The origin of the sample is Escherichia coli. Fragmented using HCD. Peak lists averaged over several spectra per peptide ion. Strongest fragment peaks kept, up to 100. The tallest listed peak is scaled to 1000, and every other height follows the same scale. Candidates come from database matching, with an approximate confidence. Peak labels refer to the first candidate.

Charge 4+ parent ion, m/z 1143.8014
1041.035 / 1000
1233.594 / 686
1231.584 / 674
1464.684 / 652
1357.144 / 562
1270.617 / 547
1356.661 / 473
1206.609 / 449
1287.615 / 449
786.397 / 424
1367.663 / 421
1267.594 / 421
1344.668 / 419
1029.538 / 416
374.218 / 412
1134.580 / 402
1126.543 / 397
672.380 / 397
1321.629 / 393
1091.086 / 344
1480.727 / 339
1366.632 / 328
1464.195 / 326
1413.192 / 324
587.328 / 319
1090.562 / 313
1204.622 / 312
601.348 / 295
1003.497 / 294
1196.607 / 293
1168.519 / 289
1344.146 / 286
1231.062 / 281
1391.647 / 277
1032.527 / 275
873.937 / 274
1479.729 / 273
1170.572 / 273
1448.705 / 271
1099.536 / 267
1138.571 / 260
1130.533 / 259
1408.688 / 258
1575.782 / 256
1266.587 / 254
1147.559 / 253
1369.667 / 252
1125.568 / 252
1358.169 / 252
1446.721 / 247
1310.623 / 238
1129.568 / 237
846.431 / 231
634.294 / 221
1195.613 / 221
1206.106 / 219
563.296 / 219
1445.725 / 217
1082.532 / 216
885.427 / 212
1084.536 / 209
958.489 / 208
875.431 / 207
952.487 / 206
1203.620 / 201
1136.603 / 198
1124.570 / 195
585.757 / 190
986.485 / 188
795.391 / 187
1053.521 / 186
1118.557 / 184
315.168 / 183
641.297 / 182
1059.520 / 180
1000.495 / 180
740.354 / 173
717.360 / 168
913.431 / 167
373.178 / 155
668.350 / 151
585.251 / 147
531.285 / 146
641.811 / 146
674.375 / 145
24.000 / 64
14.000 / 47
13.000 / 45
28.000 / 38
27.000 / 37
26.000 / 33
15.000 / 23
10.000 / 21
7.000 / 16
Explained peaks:
| m/z | ion |
|---|---|
| 587.328 | y5 |
| 952.487 | y8 |
| 1124.570 | y10 |
| 1195.613 | y11 |
| 1310.623 | y12 |
| 885.427 | y16++ |
| 1041.035 | y19++ |
| 1090.562 | y20++ |
| 1170.572 | y21++ |
| 1206.106 | y22++ |
| 1356.661 | y25++ |
| 1413.192 | y26++ |
| 1003.497 | b10 |
| 1032.527 | y19-NH3++ |
| 986.485 | b10-NH3 |
| 1125.568 | y10 isotope |
| 1196.607 | y11 isotope |
| 1206.609 | y22++ isotope |
| 1357.144 | y25++ isotope |
Best candidate: AQLASM(ox)GLNTASVAGMN(deam)LLADDAC(cam)VPLTTMVQDATAHLDVGQQR, toss-up; else AQLASM(ox)GLN(deam)TASVAGMNLLADDAC(cam)VPLTTMVQDATAHLDVGQQR, long shot; else AQLASMGLNTASVAGM(ox)N(deam)LLADDAC(cam)VPLTTMVQDATAHLDVGQQR, long shot
The site of the modification is ambiguous.
Species: Escherichia coli